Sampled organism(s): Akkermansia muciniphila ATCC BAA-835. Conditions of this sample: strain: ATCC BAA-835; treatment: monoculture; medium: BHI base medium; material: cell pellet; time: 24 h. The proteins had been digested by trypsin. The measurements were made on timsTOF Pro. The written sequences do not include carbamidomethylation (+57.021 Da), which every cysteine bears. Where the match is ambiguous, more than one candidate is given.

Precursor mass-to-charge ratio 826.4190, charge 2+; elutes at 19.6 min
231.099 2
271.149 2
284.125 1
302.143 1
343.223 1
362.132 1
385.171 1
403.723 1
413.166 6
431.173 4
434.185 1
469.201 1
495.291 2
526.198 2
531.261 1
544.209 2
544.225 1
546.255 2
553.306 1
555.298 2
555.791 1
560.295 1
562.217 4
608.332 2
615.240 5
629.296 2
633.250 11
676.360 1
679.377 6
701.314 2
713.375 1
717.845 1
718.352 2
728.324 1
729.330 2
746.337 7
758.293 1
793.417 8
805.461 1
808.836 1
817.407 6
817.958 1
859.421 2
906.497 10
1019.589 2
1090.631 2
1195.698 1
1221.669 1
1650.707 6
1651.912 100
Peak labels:
608.332: y5
679.377: y6
793.417: y7
906.497: y8
1019.589: y9
1090.631: y10
1221.669: y11
431.173: b4
562.217: b5
633.250: b6
746.337: b7
859.421: b8
284.125: b3-18
413.166: b4-18
544.209: b5-18
615.240: b6-18
728.324: b7-18
817.407: precursor-18^2
Possible sequences:
1) EATEMAILNANYIAK (prob. 0.99)
Formula: C72H118N18O24S
Monoisotopic mass: 1650.8287 Da
Matched intensity: 36%
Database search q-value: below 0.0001
Source protein: Glycine dehydrogenase (decarboxylating) (gcvP, B2UNH4)
Residues: 763-777
Species: Akkermansia muciniphila